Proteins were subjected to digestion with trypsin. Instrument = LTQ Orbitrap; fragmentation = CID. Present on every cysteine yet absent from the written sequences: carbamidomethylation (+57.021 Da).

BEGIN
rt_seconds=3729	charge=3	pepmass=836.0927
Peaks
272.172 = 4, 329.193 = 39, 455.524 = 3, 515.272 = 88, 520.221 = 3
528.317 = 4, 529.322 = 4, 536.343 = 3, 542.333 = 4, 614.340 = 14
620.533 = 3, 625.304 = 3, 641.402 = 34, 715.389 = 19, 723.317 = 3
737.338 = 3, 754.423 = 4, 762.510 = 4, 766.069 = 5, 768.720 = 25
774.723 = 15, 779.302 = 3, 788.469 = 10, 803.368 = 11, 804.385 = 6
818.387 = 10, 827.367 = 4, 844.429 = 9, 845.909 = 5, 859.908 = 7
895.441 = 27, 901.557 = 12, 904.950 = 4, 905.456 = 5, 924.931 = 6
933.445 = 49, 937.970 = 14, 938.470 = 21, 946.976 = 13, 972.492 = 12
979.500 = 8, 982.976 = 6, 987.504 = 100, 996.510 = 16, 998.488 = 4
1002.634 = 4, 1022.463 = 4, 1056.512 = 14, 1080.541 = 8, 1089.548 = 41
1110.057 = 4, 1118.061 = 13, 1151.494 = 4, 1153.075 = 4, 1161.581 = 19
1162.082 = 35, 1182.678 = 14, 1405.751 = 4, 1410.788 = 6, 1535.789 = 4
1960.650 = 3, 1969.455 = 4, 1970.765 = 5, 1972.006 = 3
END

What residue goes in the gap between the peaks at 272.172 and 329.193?
Gap of 57.021 observed, consistent with residue mass 57.021 for glycine (G).

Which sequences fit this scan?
{"AIPIFVFLNDQFEQETVWGPR": "very likely"}

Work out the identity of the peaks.
y4 = 515.272; y15 2+ = 933.445; y3 = 329.193; y19 2+ isotope = 1162.082; b6 = 641.402; y6 = 715.389; y19 2+ = 1161.581; y19 3+ = 774.723; y5 = 614.340; y17 2+ = 1056.512; b8 = 901.557; y8 = 972.492; y13 2+ = 803.368; b7 = 788.469; y7 = 844.429; y14 2+ = 859.908; y16 2+ = 982.976; y15-NH3 2+ = 924.931; b12 = 1405.751; y2 = 272.172; b5 = 542.333; y19-NH3 2+ = 1153.075; y12-H2O 2+ = 737.338